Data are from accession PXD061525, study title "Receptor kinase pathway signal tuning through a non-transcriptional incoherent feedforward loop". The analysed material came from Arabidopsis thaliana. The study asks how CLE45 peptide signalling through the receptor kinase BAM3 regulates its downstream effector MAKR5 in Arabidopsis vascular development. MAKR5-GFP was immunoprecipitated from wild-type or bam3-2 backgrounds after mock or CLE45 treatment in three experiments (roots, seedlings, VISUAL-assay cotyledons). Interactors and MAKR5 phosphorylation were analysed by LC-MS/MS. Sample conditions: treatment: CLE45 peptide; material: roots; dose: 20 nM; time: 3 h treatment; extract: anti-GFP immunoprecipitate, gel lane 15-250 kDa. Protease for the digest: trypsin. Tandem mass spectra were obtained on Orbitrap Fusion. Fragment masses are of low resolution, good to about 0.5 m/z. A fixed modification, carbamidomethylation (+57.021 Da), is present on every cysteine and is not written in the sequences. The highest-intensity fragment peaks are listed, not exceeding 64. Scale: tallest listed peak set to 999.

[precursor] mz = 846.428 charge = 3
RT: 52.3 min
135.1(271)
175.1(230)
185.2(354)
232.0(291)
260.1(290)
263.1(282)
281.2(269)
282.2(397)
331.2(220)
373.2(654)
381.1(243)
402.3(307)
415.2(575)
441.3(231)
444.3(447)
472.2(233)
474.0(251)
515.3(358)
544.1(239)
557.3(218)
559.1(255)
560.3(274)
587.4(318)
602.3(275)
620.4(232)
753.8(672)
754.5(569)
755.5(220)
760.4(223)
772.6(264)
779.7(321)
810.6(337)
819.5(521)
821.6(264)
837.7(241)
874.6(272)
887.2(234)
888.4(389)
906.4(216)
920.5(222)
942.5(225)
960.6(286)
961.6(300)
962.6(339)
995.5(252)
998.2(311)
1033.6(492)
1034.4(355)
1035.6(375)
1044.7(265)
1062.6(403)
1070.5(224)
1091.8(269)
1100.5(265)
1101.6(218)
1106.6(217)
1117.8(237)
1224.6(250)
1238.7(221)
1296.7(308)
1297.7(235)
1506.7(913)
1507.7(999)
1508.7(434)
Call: VLCVAGFGNLPGDMAFWDVVNKK, 0.90
Modified residues: only the fixed ones; Matched intensity: 34%; Bonds covered: 9 of 22; Precursor neutral mass: 2536.262 Da; Order taken from the database: V1-C3, G6-N9, P11-M14, W17-D18, V19-K23
Explained peaks: 1507.7 = y13 13C, 1506.7 = y13, 753.8 = y13^2, 373.2 = b3, 1033.6 = y19^2, 888.4 = y7, 1035.6 = y8, 515.3 = a5, 185.2 = a2, 810.6 = y14^2, 587.4 = y5, 998.2 = y18^2, 960.6 = y17-H2O^2, 887.2 = y16-H2O^2, 472.2 = b4, 1106.6 = y9